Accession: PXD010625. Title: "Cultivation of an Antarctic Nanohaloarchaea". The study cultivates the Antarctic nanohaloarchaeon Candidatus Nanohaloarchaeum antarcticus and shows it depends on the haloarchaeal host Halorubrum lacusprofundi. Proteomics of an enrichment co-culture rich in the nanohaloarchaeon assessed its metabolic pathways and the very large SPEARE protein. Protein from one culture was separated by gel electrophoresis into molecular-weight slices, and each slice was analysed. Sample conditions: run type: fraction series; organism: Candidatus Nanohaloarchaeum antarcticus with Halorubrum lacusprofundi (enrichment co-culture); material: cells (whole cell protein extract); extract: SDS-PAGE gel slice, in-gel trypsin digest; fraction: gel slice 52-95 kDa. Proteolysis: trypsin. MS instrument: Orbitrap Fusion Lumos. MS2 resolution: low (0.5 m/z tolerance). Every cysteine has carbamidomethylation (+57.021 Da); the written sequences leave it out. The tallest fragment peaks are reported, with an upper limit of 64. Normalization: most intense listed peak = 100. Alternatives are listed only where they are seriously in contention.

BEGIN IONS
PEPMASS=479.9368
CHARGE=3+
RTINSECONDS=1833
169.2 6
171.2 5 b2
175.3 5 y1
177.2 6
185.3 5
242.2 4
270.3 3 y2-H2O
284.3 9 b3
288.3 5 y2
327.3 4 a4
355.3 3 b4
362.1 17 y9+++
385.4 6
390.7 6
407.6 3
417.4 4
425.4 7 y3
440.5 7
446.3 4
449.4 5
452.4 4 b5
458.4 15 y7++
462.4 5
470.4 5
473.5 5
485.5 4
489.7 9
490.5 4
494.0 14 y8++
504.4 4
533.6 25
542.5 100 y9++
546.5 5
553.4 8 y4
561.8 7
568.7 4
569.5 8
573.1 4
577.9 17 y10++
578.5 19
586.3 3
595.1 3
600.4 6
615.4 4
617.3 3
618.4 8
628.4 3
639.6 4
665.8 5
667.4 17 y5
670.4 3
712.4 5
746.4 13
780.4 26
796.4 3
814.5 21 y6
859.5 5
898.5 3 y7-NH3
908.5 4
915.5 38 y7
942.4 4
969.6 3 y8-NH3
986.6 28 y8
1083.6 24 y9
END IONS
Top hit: LGIAPATFNQHLR
Confidence in the match: 0.99
Modified residues: none
Monoisotopic mass: 1436.7888 Da
Precursor error: -0.2 ppm
Matched intensity: 57%
Backbone bonds with an ion: 11 of 12
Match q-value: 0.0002
Stretches of unproven order: L1-G2